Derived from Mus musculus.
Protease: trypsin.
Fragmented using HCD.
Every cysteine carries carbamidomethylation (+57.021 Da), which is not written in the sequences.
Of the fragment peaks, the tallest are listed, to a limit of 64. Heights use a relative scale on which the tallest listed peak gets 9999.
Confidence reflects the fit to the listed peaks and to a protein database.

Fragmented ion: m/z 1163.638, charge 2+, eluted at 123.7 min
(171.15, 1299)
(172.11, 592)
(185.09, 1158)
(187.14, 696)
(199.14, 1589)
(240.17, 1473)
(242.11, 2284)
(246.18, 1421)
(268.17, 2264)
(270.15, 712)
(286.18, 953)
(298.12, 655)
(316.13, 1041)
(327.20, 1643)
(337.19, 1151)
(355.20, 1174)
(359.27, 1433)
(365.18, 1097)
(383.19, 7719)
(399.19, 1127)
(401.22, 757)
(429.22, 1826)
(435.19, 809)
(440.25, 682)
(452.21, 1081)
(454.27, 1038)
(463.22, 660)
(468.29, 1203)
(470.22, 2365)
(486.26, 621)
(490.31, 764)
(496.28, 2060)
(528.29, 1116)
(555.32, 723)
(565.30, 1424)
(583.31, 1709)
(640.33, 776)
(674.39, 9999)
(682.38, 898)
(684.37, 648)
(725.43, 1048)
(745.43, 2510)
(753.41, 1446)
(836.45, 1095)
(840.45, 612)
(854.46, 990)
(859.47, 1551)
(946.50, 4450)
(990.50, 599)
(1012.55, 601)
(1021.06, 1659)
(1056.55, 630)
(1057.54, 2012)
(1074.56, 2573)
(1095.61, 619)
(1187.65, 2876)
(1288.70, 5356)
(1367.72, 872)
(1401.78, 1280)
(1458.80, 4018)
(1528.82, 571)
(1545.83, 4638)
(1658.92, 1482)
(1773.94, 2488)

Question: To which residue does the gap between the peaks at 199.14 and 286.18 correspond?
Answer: They sit 87.04 apart, and that matches serine (S) (residue mass 87.03).

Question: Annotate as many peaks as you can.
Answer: 246.18 y2, 359.27 y3, 490.31 y4, 674.39 y6, 745.43 y7, 859.47 y8, 946.50 y9, 1074.56 y10, 1187.65 y11, 1288.70 y12, 1401.78 y13, 1458.80 y14, 1545.83 y15, 1658.92 y16, 1773.94 y17, 1021.06 y20²⁺, 199.14 b2, 286.18 b3, 440.25 b5, 1056.55 y10-H2O, 1057.54 y10-NH3, 1528.82 y15-NH3, 268.17 b3-H2O, 171.15 a2, 185.09 internal-SP, 242.11 internal-SPG, 298.12 internal-PSM-H2O, 316.13 internal-PSM, 355.20 internal-SPGI, 383.19 internal-PGID, 429.22 internal-PSML, 496.28 internal-PGIDL, 528.29 internal-PSMLV, 583.31 internal-PGIDLS

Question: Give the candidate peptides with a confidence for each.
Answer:
1. VVSPGIDLSGLTLQSNAPSMLVK [almost certain, 99%]

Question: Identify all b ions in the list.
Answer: b2, b3 and b5.

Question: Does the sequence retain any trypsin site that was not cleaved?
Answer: No missed sites.